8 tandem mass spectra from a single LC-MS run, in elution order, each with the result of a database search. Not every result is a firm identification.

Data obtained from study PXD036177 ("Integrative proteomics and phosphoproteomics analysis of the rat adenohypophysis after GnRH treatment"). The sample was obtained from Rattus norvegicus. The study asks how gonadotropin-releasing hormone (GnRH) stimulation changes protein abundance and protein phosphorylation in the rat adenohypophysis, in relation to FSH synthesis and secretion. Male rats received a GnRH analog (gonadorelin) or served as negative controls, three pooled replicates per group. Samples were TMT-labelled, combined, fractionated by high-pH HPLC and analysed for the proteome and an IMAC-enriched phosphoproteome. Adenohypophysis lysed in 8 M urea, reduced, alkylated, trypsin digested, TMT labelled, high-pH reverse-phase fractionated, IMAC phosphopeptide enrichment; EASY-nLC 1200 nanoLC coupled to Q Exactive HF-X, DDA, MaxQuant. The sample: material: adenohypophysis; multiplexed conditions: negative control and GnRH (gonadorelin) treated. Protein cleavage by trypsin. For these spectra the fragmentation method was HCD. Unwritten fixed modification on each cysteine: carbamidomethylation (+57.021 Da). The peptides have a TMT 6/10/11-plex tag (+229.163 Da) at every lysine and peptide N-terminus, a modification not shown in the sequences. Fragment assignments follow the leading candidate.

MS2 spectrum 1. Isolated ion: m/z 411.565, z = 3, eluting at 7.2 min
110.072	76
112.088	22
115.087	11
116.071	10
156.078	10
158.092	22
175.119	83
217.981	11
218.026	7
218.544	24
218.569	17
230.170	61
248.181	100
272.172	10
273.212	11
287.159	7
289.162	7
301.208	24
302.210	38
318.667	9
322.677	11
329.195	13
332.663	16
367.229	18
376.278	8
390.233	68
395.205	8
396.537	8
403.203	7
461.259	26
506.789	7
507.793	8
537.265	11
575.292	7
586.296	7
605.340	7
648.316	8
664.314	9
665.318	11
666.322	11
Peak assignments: no ion series assigned
Possible sequences: unidentified

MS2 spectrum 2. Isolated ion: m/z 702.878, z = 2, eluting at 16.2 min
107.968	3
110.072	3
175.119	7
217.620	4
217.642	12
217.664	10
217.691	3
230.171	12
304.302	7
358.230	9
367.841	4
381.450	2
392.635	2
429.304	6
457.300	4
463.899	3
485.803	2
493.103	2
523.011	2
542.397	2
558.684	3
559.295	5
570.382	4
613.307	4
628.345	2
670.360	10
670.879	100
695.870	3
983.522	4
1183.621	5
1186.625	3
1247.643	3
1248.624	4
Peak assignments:
ion	m/z
y1	175.119
y4	559.295
b1	358.230
b2	457.300
b3	570.382
y8-CH4SO	983.522
a2	429.304
p-CH4SO(2+)	670.879
tag ion	230.171
Possible sequences:
* QVLM(ox)EQQQR - moderate, 70%
* anything else - very weak, 30%

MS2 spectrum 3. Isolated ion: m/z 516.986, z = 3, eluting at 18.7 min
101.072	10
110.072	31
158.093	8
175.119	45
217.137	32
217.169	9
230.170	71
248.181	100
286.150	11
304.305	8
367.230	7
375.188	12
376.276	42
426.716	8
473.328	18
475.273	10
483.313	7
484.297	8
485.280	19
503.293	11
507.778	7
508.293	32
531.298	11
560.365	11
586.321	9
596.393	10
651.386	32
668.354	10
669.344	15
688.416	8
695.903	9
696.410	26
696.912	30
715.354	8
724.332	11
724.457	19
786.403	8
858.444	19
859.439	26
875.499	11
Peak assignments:
ion	m/z
y1	376.276
y2	473.328
y3	560.365
y4	688.416
b3	483.313
b4	596.393
b5	724.457
Q immonium	101.072
H immonium	110.072
tag ion	230.170
Possible sequences:
* GPVLQHQSPK - strong, 85%
* anything else - very weak, 15%

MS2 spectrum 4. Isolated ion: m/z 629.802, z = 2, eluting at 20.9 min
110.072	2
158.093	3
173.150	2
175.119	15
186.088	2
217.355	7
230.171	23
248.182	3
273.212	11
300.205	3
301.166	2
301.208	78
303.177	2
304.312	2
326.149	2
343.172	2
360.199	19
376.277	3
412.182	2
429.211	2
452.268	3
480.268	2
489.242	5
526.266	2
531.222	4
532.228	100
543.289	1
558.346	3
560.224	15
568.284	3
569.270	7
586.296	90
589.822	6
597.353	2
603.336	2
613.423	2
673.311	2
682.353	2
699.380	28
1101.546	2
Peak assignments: no ion series assigned
Possible sequences: no peptide assigned

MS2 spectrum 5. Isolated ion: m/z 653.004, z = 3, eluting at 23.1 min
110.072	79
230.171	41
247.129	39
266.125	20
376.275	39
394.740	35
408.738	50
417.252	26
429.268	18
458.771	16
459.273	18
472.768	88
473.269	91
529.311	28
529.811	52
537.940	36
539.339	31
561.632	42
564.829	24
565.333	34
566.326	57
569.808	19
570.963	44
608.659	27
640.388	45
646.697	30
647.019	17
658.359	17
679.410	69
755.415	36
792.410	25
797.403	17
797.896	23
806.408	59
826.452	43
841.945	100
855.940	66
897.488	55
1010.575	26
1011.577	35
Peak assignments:
ion	m/z
y2	247.129
b12(2+)	806.408
b13(2+)	855.940
b12-H2O(2+)	797.403
b12-NH3(2+)	797.896
tag ion	230.171
Possible sequences:
* RPNCCVRPAPSSVLD - weak, 55%
* anything else - weak, 45%
Likely interfering peptide: AQHLHQLAADTYK (3+, m/z 652.04): y1 376.275, b2 429.268, y2 539.339, b3 566.326, y3 640.388, b4 679.410, y4 755.415, y5 826.452, y6 897.488, y7 1010.575

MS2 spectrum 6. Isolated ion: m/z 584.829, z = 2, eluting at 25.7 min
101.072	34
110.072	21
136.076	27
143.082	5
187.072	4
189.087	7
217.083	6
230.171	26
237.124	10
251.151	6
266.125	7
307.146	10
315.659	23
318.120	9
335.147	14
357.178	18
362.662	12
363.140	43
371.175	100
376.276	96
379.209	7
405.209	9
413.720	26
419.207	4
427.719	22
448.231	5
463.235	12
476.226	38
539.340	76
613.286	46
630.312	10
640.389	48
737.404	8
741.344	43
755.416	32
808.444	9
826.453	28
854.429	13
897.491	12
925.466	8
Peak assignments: no ion series assigned
Possible sequences: unknown

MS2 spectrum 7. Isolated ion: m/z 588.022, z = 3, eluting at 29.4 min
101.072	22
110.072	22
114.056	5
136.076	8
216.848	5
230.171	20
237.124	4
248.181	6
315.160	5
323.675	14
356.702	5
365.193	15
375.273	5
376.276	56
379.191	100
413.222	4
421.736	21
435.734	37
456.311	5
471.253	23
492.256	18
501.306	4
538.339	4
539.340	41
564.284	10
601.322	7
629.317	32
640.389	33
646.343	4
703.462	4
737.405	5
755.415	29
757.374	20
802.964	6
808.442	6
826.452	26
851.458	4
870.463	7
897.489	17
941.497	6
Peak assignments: no ion series assigned
Possible sequences: unassigned

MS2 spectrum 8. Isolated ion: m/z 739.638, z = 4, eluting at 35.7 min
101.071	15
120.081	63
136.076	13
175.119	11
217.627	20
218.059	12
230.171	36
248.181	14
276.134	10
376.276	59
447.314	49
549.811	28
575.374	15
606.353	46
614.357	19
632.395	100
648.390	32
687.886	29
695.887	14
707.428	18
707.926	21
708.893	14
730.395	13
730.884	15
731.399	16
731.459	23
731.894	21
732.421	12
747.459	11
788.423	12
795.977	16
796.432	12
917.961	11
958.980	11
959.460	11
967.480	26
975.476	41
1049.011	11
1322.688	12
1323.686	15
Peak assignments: no ion series assigned
Possible sequences: none found